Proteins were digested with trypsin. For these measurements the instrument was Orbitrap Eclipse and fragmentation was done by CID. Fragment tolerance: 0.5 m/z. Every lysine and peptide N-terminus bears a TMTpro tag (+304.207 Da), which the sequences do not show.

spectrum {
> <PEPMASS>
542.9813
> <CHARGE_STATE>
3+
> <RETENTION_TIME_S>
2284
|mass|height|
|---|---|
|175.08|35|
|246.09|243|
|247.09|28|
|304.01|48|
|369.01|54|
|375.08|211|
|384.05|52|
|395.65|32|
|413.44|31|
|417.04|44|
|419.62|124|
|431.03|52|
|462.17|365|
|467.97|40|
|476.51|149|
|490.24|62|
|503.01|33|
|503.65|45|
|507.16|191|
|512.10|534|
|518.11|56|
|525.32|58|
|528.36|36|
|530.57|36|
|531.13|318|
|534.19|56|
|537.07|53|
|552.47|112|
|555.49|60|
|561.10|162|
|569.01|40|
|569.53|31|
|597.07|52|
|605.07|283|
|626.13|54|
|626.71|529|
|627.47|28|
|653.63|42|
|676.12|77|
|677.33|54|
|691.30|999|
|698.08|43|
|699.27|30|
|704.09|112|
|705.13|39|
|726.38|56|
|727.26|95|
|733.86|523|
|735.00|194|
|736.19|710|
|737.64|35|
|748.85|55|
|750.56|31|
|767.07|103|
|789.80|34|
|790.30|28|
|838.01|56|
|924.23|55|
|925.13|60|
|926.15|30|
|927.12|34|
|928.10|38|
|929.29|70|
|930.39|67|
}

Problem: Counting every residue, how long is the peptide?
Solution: Number of residues: 9.

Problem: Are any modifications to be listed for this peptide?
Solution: Nope.

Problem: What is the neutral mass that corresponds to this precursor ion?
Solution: 1625.922 Da; that is (m/z − 1.00728) times 3.

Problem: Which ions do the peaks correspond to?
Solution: 175.08 is y1 | 246.09 is y2 | 375.08 is y3 | 490.24 is y4 | 704.09 is y6 | 462.17 is b3++ | 626.71 is b6++ | 691.30 is b7++ | 727.26 is b8++ | 561.10 is b5-NH3++ | 705.13 is y6 isotope

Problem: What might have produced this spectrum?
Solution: KADTLDEAR
Match confidence: almost certain, 99%
Not ruled out: nothing close